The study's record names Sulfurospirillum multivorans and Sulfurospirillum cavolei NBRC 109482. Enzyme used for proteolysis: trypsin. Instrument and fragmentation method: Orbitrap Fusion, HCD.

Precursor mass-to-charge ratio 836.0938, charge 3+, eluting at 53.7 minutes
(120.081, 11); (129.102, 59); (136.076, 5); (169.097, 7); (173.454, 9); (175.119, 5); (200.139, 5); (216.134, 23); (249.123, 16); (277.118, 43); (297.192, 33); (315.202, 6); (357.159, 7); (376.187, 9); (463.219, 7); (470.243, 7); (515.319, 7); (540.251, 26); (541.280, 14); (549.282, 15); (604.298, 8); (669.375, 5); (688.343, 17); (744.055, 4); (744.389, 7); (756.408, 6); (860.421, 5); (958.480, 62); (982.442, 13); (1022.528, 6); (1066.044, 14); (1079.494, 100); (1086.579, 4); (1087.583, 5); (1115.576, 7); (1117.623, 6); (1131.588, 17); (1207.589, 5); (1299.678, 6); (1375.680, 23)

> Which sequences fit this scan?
{"FEVSKPVC(cam)LAPAKPGGGFDLTC(cam)R": 0.99}

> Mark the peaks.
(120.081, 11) [imm(F)]; (129.102, 59) [unknown]; (136.076, 5) [unknown]; (169.097, 7) [AP internal]; (173.454, 9) [unknown]; (175.119, 5) [y1]; (200.139, 5) [AK internal]; (216.134, 23) [SK internal]; (249.123, 16) [a2]; (277.118, 43) [b2]; (297.192, 33) [PAK internal]; (315.202, 6) [VSK internal]; (357.159, 7) [PVC(cam) internal]; (376.187, 9) [b3]; (463.219, 7) [b4]; (470.243, 7) [PVC(cam)L internal]; (515.319, 7) [unknown]; (540.251, 26) [y10^2]; (541.280, 14) [PVC(cam)LA internal]; (549.282, 15) [y4]; (604.298, 8) [y11^2]; (669.375, 5) [unknown]; (688.343, 17) [y13^2]; (744.055, 4) [y21^3]; (744.389, 7) [y21^3+i]; (756.408, 6) [unknown]; (860.421, 5) [y16^2]; (958.480, 62) [y18^2]; (982.442, 13) [y9]; (1022.528, 6) [y19^2]; (1066.044, 14) [y20^2]; (1079.494, 100) [y10]; (1086.579, 4) [unknown]; (1087.583, 5) [unknown]; (1115.576, 7) [y21^2]; (1117.623, 6) [unknown]; (1131.588, 17) [b10]; (1207.589, 5) [y11]; (1299.678, 6) [b12]; (1375.680, 23) [y13]